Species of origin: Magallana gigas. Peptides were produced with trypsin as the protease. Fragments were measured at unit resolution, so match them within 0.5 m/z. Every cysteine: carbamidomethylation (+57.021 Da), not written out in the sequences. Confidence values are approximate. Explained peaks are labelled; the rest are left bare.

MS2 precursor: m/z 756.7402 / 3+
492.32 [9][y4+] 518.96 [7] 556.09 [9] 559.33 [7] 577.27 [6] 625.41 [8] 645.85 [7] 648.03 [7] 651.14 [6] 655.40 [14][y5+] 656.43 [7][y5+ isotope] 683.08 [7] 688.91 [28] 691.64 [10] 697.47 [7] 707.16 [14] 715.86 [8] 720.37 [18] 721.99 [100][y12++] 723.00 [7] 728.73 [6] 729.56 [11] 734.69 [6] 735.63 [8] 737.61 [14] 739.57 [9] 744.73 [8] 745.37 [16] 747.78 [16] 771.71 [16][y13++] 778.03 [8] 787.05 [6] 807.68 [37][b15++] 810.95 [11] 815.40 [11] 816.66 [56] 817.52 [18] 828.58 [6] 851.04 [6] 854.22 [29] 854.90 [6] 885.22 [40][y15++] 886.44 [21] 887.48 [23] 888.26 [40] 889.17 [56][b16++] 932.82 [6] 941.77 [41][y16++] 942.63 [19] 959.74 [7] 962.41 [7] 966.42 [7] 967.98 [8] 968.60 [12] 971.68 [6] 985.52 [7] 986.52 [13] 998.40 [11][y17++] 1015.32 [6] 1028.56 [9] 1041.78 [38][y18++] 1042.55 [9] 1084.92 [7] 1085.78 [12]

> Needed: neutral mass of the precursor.
Mass (neutral) 2267.199 Da, computed as (m/z − 1.00728) × 3.

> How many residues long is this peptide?
20 amino acid residues.

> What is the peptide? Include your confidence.
VSSIINLVSNTEKEVYFPTK (99%)

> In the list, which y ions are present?
y4, y5, y12, y13, y15, y16, y17 and y18.

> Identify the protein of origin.
Deleted in malignant brain tumors 1 protein (A0A8W8NNA0), residues 3333 to 3352.

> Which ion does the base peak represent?
m/z 721.99: y12++, the last 12 residues (SNTEKEVYFPTK), charge 2+.